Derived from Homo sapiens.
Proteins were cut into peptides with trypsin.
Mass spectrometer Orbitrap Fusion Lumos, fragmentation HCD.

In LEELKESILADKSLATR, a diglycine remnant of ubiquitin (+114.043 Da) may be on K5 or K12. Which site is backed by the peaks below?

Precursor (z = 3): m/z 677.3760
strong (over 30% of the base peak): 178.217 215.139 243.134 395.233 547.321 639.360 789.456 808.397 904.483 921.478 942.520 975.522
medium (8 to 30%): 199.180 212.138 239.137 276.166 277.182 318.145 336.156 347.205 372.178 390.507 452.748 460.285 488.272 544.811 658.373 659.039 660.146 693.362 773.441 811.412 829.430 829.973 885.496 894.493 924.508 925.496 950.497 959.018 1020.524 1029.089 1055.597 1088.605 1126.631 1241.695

The modification is placed on K12, which gives LEELKESILADK(+114.04)SLATR. The evidence from y6++ at 395.233, y7 at 904.483 and y8 at 975.522 fits K12 and not K5.

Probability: 99%
Matched peaks: 276.166 is y2; 347.205 is y3; 460.285 is y4; 547.321 is y5; 789.456 is y6; 395.233 is y6++; 904.483 is y7; 452.748 is y7++; 975.522 is y8; 488.272 is y8++; 1088.605 is y9; 544.811 is y9++; 773.441 is y13++; 829.973 is y14++; 894.493 is y15++; 959.018 is y16++; 243.134 is b2; 372.178 is b3; 829.430 is b7; 942.520 is b8; 1055.597 is b9; 1126.631 is b10; 885.496 is y15-H2O++; 950.497 is y16-NH3++; 811.412 is b7-H2O; 924.508 is b8-H2O; 925.496 is b8-NH3; 215.139 is a2